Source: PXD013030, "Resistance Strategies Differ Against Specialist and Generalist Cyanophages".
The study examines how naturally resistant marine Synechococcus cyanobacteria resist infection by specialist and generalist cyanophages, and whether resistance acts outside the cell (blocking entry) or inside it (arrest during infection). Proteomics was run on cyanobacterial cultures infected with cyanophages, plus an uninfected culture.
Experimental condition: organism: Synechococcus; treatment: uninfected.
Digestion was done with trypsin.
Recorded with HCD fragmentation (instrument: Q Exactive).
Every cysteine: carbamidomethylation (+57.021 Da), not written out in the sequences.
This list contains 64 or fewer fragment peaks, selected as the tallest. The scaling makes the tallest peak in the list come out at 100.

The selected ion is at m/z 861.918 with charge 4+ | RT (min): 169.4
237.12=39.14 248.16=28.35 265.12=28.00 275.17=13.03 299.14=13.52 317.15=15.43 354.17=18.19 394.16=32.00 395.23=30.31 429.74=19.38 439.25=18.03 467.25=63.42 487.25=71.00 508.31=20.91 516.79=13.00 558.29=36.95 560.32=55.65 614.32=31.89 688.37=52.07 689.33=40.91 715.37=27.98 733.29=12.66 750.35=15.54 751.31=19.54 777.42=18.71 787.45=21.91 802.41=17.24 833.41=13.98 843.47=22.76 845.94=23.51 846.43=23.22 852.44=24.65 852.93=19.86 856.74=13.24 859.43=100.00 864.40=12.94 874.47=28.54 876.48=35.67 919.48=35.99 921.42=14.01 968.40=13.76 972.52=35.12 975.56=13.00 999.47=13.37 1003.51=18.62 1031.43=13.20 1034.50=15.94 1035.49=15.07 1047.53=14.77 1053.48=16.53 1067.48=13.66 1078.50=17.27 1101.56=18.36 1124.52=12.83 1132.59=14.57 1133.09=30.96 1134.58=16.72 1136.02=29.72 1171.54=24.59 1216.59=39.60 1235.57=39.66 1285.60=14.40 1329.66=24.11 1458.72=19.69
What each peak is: 560.32 (y5); 688.37 (y6 +Q); 787.45 (y7 +V); 874.47 (y8 +S); 1003.51 (y9 +E); 999.47 (y18²⁺); 1078.50 (y20²⁺ +SA); 1136.02 (y21²⁺ +D); 1171.54 (y22²⁺ +A); 1235.57 (y24²⁺ +GA); 777.42 (b7); 876.48 (b8 +V); 975.56 (b9 +V); 516.79 (b10²⁺ +G); 845.94 (b17²⁺); 919.48 (b18²⁺ +F); 429.74 (b8-H2O²⁺); 715.37 (b15-H2O²⁺)
Peptide call: M(ox)KSVITTVVGAADSASRFPSASDM(ox)ESVQGSIQR (90%)
Modifications: oxidation on M1 and oxidation on M24; Calculated mass: 3443.6661 Da; Cleavages seen: 15 of 32; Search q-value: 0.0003; Measured neutral mass: 3443.643 Da; Order not fixed by the main ion series: M1-T7, S14-A15, S16-R17, P19-M24, G29-R33